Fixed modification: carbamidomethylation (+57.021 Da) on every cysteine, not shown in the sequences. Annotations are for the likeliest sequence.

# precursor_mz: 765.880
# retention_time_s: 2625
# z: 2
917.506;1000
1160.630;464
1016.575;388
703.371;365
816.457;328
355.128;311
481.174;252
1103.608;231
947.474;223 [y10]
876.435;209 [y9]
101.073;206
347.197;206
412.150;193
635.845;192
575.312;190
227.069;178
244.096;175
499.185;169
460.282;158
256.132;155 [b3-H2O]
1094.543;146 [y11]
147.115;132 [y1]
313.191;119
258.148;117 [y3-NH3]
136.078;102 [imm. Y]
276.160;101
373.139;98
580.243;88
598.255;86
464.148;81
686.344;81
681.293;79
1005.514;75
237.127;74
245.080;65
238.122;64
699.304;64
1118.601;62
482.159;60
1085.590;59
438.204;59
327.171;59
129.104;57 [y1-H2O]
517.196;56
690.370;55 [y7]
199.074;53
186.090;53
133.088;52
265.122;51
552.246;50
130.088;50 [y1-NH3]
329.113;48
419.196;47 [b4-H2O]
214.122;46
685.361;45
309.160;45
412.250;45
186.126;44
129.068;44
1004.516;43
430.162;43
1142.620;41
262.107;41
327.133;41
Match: ATTYFAGEMVNAGAK
Confidence in the match: very likely, 90%
Monoisotopic mass: 1529.7184 Da
Bond coverage: 5 of 14
Measured neutral mass: 1529.745 Da
Residues whose order the peaks leave open: A1-Y4, G7-E8, M9-A14

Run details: Conditions of this sample: material: bacterial cells; medium: meat simulation medium; time: exponential growth phase. Proteolysis: trypsin. MS/MS on Q Exactive HF-X, fragmentation by HCD.